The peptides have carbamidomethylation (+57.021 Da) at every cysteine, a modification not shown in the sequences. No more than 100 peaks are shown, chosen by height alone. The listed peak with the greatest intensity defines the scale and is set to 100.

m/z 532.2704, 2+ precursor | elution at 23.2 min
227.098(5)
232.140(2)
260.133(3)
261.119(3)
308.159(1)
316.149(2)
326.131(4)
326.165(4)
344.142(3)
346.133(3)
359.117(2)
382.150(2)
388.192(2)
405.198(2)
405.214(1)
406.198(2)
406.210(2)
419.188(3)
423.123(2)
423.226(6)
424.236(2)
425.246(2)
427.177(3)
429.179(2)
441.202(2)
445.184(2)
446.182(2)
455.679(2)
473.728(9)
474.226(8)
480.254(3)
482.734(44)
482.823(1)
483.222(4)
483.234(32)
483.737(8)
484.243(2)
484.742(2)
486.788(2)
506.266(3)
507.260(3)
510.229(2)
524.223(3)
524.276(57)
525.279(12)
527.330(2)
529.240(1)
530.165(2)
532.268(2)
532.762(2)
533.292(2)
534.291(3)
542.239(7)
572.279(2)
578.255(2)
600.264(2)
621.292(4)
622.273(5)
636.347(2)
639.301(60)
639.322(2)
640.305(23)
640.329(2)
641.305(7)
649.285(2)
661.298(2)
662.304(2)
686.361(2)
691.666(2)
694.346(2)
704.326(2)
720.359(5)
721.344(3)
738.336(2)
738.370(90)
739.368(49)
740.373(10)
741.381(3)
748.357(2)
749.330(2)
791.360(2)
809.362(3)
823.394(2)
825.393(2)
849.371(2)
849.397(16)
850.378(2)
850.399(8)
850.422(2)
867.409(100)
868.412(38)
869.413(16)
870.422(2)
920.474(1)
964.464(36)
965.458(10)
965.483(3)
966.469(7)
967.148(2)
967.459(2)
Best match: VPEVDTFTR
Chance of being right: 99%
Formula: C47H74N12O16
Calculated mass: 1062.5346 Da
Error: -7.8 ppm
Intensity explained: 83%
Cleavages seen: 6 of 8
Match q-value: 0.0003
Observed mass: 1062.526 Da
Termini: one end was not made by the enzyme
Peak labels:
y7: 867.409
y6: 738.370
y5: 639.301
y4: 524.276
y6 iso1: 739.368
y8^2+: 482.734
y7 iso1: 868.412
y8: 964.464
y8^2+ iso1: 483.234
y5 iso1: 640.305
y7 iso2: 869.413
y7-H2O: 849.397
y4 iso1: 525.279
y6 iso2: 740.373
y8-H2O^2+: 473.728
y7-H2O iso1: 850.399
y8-H2O^2+ iso1: 474.226
y8^2+ iso2: 483.737
int. PEVDT: 542.239
y5 iso2: 641.305
y3: 423.226
int. PE: 227.098
y6-H2O: 720.359
y5-NH3: 622.273
y5-H2O: 621.292
b3: 326.165
int. EVD-H2O: 326.131
int. EVD: 344.142
y6 iso3: 741.381
y4-H2O: 506.266
y6-NH3: 721.344
int. VDT: 316.149
int. EVDT: 445.184
y8^2+ iso3: 484.243
y7-NH3: 850.378
y7 iso3: 870.422
precursor^2+: 532.268
b3-H2O: 308.159

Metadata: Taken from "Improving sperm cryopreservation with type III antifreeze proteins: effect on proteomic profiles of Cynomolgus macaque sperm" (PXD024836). Recorded for this sample: organism: Macaca fascicularis; material: sperm. For digestion, trypsin was used. The instrument used was timsTOF Pro.